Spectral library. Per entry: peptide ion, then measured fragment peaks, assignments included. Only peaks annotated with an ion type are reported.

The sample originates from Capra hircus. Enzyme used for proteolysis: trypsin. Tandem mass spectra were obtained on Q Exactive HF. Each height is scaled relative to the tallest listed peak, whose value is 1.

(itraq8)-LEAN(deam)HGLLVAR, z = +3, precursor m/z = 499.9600
  102.055 (0.13) <imm(E)>
  110.071 (1.00) <imm(H)>
  112.087 (0.04) <imm(R-NH3)>
  143.119 (0.03) <int. GL-CO>
  158.093 (0.07) <y1-NH3>
  171.113 (0.07) <int. GL>
  175.119 (0.29) <y1>
  185.165 (0.03) <int. LV-CO>
  195.088 (0.08) <int. HG>
  213.160 (0.03) <int. LV>
  225.098 (0.11) <int. N(deam)H-CO>
  227.175 (0.04) <int. LL>
  229.130 (0.10) <y2-NH3>
  246.157 (0.07) <y2>
  253.093 (0.02) <int. N(deam)H>
  284.197 (0.15) <int. GLL>
  308.173 (0.02) <int. HGL>
  328.198 (0.06) <y3-NH3>
  345.225 (0.08) <y3>
  383.238 (0.12) <y7²⁺>
  390.296 (0.06) <a1>
  418.292 (0.32) <b1>
  421.253 (0.02) <int. HGLL>
  426.726 (0.09) <b5-H2O²⁺>
  435.732 (0.13) <b5²⁺>
  455.241 (0.06) <b6-H2O²⁺>
  458.309 (0.18) <y4>
  464.243 (0.09) <b6²⁺>
  519.343 (0.06) <a2>
  547.335 (0.26) <b2>
  571.392 (0.13) <y5>
  618.375 (0.09) <b3>
  628.414 (0.64) <y6>
  733.398 (0.16) <b4>
  765.476 (0.15) <y7>
  880.501 (0.04) <y8>
How sure: 99%

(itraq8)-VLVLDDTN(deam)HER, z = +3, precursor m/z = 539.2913
  110.071 (0.23) <imm(H)>
  112.087 (0.06) <imm(R-NH3)>
  175.119 (0.25) <y1>
  185.165 (0.07) <int. LV-CO>
  213.160 (0.03) <int. LV>
  221.114 (0.05) <y3²⁺>
  229.116 (0.04) <int. LD>
  267.109 (0.04) <int. HE>
  304.161 (0.06) <y2>
  305.210 (0.19) <whole tag>
  376.282 (0.10) <a1>
  404.277 (1.00) <b1>
  441.221 (0.42) <y3>
  489.367 (0.07) <a2>
  517.359 (0.57) <b2>
  556.250 (0.04) <y4>
  588.432 (0.05) <a3>
  616.426 (0.13) <b3>
  657.293 (0.18) <y5>
  772.320 (0.14) <y6>
  870.320 (0.04) <y7-NH3>
  887.343 (0.20) <y7>
  1000.432 (0.10) <y8>
How sure: 99%

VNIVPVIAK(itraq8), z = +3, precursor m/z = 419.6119
  157.134 (0.05) <int. IA-CO>
  169.134 (0.27) <int. VP-CO>
  185.130 (0.02) <int. IA>
  185.166 (0.04) <int. IV-CO>
  186.124 (0.04) <a2>
  197.094 (0.07) <b2-NH3>
  197.128 (0.30) <int. VP>
  200.139 (0.13) <int. NI-CO>
  213.160 (0.03) <int. IV>
  214.119 (1.00) <b2>
  228.134 (0.11) <int. NI>
  261.679 (0.02) <y2²⁺>
  296.197 (0.06) <int. VPV>
  299.208 (0.05) <a3>
  309.190 (0.02) <b3-H2O>
  310.214 (0.06) <int. IVP>
  327.203 (0.71) <b3>
  381.248 (0.11) <int. PVIA>
  398.278 (0.06) <a4>
  424.254 (0.11) <int. NIVP>
  426.271 (0.19) <b4>
  451.314 (0.49) <y1>
  506.298 (0.03) <b5-NH3>
  522.351 (0.46) <y2>
  523.327 (0.15) <b5>
  622.398 (0.02) <b6>
  635.435 (0.09) <y3>
How sure: 99%